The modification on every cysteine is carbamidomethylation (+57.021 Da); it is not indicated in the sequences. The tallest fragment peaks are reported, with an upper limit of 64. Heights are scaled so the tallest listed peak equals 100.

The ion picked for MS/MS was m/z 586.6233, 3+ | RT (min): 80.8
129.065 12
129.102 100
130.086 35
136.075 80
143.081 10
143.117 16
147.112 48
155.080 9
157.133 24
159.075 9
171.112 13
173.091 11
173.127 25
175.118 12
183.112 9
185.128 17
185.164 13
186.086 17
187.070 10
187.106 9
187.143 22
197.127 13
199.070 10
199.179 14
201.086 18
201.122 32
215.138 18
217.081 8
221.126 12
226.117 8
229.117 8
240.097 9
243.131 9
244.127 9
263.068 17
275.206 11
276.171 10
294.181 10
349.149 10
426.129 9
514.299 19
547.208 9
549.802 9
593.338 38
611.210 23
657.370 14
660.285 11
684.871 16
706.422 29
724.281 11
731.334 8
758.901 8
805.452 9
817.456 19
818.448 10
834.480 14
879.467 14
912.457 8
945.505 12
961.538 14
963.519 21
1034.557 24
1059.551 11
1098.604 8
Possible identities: {"M(ox)DYGQIAEQLGNFKK": "very high, 99%"}
Molecular formula: C77H120N20O25S | Theoretical neutral mass: 1756.8454 Da | Mass error: +1.5 ppm | Backbone bonds with an ion: 10 of 14 | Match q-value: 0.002 | Peptide ends: one end was not made by the enzyme | Stretches of unproven order: M1-D2, G4-Q5, G11-F13
Explained peaks: 129.10 is y1-H2O, 136.08 is immonium Y, 147.11 is y1, 593.34 is y5, 130.09 is y1-NH3, 706.42 is y6, 1034.56 is y9, 611.21 is b5, 963.52 is y8, 817.46 is y7-NH3, 263.07 is b2, 834.48 is y7, 945.51 is y8-H2O, 275.21 is y2, 349.15 is internal-YGQ, 199.07 is b2-CH4SO, 426.13 is b3, 547.21 is b5-CH4SO, 731.33 is b7-CH4SO

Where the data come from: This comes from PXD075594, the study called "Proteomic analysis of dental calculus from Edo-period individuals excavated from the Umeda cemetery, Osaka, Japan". Recorded for this sample: organism: Homo sapiens; material: dental calculus (archaeological). Proteolysis: trypsin. Setup: Q Exactive Plus, HCD.